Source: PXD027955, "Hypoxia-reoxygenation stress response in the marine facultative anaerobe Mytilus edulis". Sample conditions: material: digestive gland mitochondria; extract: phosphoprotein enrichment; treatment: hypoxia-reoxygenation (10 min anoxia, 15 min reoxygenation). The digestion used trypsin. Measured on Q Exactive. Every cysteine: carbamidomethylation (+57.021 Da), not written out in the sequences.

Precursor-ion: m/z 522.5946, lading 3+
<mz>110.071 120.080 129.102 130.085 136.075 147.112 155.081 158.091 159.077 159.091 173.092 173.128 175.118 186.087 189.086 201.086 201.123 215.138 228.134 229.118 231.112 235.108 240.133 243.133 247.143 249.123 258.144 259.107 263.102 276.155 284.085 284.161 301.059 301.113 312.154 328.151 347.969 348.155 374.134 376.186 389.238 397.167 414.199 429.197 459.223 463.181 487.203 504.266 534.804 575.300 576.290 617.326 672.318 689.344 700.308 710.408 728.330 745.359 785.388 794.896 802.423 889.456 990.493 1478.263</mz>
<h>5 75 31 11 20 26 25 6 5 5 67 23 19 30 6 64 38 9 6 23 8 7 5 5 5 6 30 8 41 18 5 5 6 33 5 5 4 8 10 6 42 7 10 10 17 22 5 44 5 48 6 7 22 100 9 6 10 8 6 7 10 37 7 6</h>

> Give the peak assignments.
689.344  y6
120.080  imm. F
173.092  a2
201.086  b2
575.300  y5
504.266  y4
389.238  y3
263.102  internal-FD
201.123  internal-SL
889.456  y8
301.113  internal-NAD
129.102  y1-18
186.087  internal-NA
258.144  y2-18
147.112  y1
229.118  internal-DL
173.128  internal-SL-28
672.318  y6-17
463.181  b4
276.155  y2
130.085  y1-17
429.197  internal-ADLE
414.199  internal-LNAD
802.423  y7
215.138  internal-LT
348.155  b3
235.108  internal-FD-28
189.086  internal-TS
376.186  internal-FDL
228.134  internal-LN
158.091  internal-NA-28
243.133  internal-LE

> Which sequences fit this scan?
AEFDLTSLNADLEK
Posterior probability: 0.99

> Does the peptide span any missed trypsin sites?
No missed sites.

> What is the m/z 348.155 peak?
The m/z 348.155 peak is b3, meaning the first 3 residues (AEF), charge 1+.

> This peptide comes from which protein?
Heavy metal-binding protein HIP (P83425), residues 26 to 39; number of other genes with the same peptide: 3.